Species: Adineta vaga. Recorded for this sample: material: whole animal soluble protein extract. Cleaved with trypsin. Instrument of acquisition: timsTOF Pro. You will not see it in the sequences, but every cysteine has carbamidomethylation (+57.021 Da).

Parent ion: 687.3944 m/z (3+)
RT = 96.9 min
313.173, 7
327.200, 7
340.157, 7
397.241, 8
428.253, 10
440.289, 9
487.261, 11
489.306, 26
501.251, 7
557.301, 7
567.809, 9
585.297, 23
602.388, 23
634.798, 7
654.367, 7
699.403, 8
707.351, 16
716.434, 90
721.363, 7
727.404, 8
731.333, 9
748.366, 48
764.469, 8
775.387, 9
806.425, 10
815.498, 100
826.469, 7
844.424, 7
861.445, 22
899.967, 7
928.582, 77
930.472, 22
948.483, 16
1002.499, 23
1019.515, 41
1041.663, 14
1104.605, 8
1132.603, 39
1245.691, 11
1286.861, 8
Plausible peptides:
1. KNNLDYLSAILVNLTQLK 99%
Mods: none
Molecular formula: C93H158N24O28
Precursor error: -3.1 ppm
Share of listed intensity explained: 83%
Cleavages seen: 10 of 17
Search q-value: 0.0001
Order not shown by the fragments: K1-D5, T15-K18
Fragment matches:
mz,ion
815.498,y7
716.434,y6
928.582,y8
748.366,b6
1019.515,b9
1132.603,b10
489.306,y4
602.388,y5
585.297,b5
1002.499,b9-NH3
861.445,b7
930.472,b8-H2O
948.483,b8
1041.663,y9
1245.691,b11
428.253,int VNLT
440.289,int ILVN
731.333,b6-NH3
1104.605,a10
699.403,y6-NH3
340.157,b3-NH3
844.424,b7-NH3
501.251,b9-H2O 2+
557.301,a5